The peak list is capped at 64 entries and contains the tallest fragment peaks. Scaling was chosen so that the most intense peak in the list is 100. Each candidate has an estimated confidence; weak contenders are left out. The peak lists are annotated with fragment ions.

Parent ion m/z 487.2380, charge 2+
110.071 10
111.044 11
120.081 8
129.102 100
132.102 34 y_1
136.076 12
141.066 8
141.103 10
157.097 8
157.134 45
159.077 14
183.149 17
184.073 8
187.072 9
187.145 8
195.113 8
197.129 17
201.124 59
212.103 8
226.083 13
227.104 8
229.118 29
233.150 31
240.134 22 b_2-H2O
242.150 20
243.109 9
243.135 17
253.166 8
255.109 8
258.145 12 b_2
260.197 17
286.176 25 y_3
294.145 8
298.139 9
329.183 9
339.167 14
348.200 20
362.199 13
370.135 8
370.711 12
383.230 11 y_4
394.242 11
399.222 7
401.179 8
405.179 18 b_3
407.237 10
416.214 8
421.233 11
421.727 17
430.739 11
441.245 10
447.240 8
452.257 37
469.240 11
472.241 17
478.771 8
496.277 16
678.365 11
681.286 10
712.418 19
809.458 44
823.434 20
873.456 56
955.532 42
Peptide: KEM[+15.9949]EGPPGL
Chance of being right: 90%
Runners-up: none close
Modifications: oxidation on M3 | Error: +2.9 ppm | Intensity explained: 11% | Protein match: GDH/6PGL endoplasmic bifunctional protein (H6PD, O95479) | Residues: 428-436

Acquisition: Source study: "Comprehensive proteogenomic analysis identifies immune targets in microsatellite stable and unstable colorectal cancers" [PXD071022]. Sample source (organism): Homo sapiens. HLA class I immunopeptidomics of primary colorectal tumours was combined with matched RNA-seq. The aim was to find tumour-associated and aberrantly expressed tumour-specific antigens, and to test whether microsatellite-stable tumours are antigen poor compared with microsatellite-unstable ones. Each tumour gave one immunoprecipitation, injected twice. Experimental condition: material: primary tumor tissue (colon); clinical group: colorectal adenocarcinoma; extract: HLA class I peptides (W6/32 immunoprecipitation). The spectra come from peptides that were not subjected to protease digestion. Instrument of acquisition: Orbitrap Ascend.